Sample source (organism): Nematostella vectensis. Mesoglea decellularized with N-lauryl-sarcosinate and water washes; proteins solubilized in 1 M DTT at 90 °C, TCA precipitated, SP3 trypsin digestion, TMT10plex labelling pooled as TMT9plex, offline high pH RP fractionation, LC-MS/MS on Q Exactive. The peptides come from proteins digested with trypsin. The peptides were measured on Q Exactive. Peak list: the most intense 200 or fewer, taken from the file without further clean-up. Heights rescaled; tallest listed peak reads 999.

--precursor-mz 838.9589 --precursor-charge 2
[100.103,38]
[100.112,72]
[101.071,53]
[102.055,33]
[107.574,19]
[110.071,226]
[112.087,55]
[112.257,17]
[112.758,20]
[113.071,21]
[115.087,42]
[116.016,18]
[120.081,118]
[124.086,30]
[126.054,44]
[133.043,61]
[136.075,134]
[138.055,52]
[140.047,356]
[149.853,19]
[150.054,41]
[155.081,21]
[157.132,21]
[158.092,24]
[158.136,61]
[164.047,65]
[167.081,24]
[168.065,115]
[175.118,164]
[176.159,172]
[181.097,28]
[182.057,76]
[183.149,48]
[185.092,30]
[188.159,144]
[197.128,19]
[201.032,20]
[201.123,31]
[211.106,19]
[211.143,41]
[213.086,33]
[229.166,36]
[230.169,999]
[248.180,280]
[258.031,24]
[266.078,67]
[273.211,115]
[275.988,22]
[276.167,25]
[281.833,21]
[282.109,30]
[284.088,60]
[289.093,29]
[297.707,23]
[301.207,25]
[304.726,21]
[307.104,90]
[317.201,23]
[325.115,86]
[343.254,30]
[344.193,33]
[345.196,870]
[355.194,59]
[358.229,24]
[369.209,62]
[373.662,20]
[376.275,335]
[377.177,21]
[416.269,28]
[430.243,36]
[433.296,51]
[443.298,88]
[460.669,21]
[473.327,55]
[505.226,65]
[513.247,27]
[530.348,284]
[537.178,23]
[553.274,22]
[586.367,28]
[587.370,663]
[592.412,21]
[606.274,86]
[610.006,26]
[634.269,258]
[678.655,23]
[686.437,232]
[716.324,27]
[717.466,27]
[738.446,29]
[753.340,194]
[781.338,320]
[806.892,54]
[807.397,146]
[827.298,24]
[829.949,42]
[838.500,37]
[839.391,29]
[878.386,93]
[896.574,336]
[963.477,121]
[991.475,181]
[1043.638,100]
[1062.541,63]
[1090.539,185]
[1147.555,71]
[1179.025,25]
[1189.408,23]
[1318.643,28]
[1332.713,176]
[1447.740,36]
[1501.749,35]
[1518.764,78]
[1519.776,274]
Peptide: (tmt)-N(deam)C(cam)EFPLVGPGK(tmt)
Match confidence: almost certain, 99%
Next best: none in contention
Mods: a TMT 6/10/11-plex tag on the N-terminus, deamidation on N1, carbamidomethylation on C2 and a TMT 6/10/11-plex tag on K11; Elemental formula: C70[13C]8H123N15[15N]2O21S; Precursor error: +1.4 ppm; Share of listed intensity explained: 56%; Backbone bonds with an ion: 10 of 10; Observed mass: 1675.903 Da; Order not shown by the fragments: none
Fragment annotation: E immonium 102.055; F immonium 120.081; C(cam) immonium 133.043; internal-GP 155.081; internal-PL-CO 183.149; internal-PL 211.143; tag ion 230.169; a1 317.201; b1 345.196; y1 376.275; y2-NH3 416.269; y2 433.296; b2 505.226; y3 530.348; y4 587.370; a3 606.274; b3 634.269; y5 686.437; a4 753.340; b4 781.338; parent-H2O^2 829.949; b5 878.386; y7 896.574; a6 963.477; b6 991.475; y8 1043.638; a7 1062.541; b7 1090.539; b8 1147.555; y10 1332.713